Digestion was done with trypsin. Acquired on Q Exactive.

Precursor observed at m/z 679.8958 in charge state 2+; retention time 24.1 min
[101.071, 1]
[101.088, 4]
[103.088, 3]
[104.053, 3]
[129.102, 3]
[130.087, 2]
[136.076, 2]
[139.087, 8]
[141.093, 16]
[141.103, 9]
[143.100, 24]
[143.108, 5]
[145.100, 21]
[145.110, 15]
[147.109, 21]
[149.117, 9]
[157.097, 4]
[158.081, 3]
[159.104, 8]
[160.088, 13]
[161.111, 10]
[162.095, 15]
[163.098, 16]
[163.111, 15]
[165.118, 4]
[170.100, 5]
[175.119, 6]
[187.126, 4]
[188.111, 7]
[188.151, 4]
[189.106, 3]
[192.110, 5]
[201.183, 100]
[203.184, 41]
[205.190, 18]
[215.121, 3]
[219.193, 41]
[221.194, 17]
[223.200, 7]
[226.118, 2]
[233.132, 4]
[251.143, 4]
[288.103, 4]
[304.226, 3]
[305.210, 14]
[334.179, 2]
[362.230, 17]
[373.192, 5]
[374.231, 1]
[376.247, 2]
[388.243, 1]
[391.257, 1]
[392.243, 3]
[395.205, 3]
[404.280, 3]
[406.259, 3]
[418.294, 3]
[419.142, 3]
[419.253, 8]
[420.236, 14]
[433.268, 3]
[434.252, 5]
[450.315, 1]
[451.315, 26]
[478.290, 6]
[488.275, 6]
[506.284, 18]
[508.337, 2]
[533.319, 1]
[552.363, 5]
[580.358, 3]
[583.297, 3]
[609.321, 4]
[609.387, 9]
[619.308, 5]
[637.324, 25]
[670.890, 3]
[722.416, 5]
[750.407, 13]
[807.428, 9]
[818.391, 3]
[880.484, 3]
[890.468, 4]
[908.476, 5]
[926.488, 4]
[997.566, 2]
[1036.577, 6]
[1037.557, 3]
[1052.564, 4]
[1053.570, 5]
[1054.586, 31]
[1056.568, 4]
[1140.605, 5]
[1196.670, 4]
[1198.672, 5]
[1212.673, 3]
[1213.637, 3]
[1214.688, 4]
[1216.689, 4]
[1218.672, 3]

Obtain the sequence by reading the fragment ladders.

The precursor at m/z 679.8958, charge 2+, has a neutral mass of 1357.777 Da.

y series | from C-terminus | start H2O + H+ (19.018):
y1 451.315: +432.297 = K(+304.21)
y2 552.363: +101.048 = T
y3 609.387: +57.024 = G
y? 997.566: +388.179 = an unread stretch
Intact peptide (MH+) less the final y ion: 361.22 = G with the terminal +304.21

b ladder from the N-terminus, baseline proton = 1.007:
b1 362.230: +361.223 = G with the terminal +304.21
b2 419.253: +57.023 = G
b3 506.284: +87.031 = S
b4 637.324: +131.040 = M
b5 750.407: +113.083 = L/I
b6 807.428: +57.021 = G
b7 908.476: +101.048 = T
Last b -> MH+ - H2O (whole peptide): 432.30 = K(+304.21)

The matched sequence, (+304.21)-GGSMLGTK(+304.21), has a theoretical mass of 1357.785 Da. The masses do not tell L from I, so that choice is not read from the ladders.

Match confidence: 99%
Fragment matches:
451.315: y1+
637.324: b4+
506.284: b3+
362.230: b1+
305.210: intact tag
750.407: b5+
807.428: b6+
609.387: y3+
419.253: b2+
488.275: b3-H2O+
478.290: a3+
619.308: b4-H2O+
722.416: a5+
908.476: b7+
552.363: y2+
890.468: b7-H2O+
104.053: Imm-M
670.890: p-H2O++
880.484: a7+
997.566: y7+
391.257: a2+